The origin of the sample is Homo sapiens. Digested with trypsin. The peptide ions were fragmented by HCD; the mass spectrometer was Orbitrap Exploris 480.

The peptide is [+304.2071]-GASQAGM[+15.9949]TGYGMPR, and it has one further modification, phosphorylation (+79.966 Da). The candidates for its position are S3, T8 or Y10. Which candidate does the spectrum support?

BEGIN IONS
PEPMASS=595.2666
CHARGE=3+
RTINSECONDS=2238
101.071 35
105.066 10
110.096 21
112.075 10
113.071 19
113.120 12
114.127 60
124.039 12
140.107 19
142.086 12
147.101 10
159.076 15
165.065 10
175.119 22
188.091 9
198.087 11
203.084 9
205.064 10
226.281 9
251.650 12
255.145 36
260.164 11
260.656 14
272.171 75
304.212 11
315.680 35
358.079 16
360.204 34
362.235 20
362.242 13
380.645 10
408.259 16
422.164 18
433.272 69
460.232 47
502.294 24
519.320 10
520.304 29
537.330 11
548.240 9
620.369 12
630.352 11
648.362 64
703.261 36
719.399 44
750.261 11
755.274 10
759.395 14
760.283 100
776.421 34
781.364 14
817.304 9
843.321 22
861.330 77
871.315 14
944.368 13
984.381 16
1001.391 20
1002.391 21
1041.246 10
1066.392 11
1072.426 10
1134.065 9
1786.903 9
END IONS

Evidence: y6++ at 380.645 and y6 at 760.283. Fits Y10. Does not fit T8. The evidence from b4 at 648.362, y6 at 760.283 and y7 at 861.330 fits Y10 and not S3. The site is Y10: [+304.2071]-GASQAGM[+15.9949]TGY[+79.9663]GMPR.

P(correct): 0.99
Matched peaks:
101.071	Imm-Q
159.076	internal-AS
175.119	y1
205.064	internal-GM[+15.9949]
255.145	y2-NH3
272.171	y2
358.079	internal-GY[+79.9663]G
362.235	b1
380.645	y6++
422.164	y7-H2O++
433.272	b2
460.232	y4
502.294	b3-H2O
520.304	b3
620.369	a4
630.352	b4-H2O
648.362	b4
703.261	y5
719.399	b5
759.395	b6-NH3
760.283	y6
776.421	b6
843.321	y7-H2O
861.330	y7
944.368	y8-CH4SO
1001.391	y9-CH4SO
1002.391	y9-CH4SO isotope
1072.426	y10-CH4SO